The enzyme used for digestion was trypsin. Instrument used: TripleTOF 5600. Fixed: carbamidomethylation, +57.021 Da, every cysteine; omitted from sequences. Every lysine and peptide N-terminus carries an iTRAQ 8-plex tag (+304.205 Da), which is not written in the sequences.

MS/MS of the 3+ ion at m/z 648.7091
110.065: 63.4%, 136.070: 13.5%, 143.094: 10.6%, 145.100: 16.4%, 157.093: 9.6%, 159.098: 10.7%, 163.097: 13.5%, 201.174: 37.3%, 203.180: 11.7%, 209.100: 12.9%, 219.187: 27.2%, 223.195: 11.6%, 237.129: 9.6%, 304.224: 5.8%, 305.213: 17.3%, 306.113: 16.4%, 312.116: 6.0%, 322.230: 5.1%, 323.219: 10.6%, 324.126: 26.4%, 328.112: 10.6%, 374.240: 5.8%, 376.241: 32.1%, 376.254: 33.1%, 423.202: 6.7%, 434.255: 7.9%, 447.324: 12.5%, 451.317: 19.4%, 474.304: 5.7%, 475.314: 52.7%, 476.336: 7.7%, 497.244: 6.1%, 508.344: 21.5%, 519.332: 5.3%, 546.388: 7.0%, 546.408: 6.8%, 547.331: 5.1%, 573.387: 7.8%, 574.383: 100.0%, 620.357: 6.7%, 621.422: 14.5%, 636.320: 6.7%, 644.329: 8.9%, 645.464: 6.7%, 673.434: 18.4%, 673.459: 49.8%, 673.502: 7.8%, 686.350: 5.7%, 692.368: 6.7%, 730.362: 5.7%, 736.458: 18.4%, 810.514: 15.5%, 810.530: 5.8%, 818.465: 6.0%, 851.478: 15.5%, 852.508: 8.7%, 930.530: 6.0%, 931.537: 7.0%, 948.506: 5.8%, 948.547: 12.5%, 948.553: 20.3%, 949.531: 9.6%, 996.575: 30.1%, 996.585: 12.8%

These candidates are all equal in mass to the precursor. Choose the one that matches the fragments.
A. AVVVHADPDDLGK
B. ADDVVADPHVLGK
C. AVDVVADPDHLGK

Best fit: A
b and y ions matched to peaks: 13 for A, 4 for B and 5 for C.

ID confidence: secure
Interpreted peaks:
cleaved tag	305.213
DPD internal	328.112
b1	376.254
a2	447.324
y1	451.317
b2	475.314
y2	508.344
a3	546.388
b3	574.383
y3	621.422
y9^2+	636.320
a4	645.464
b4	673.459
y4	736.458
b5	810.514
y5	851.478
y6-H2O	930.530
y6-H2O 13C	931.537
y6	948.547
b7	996.575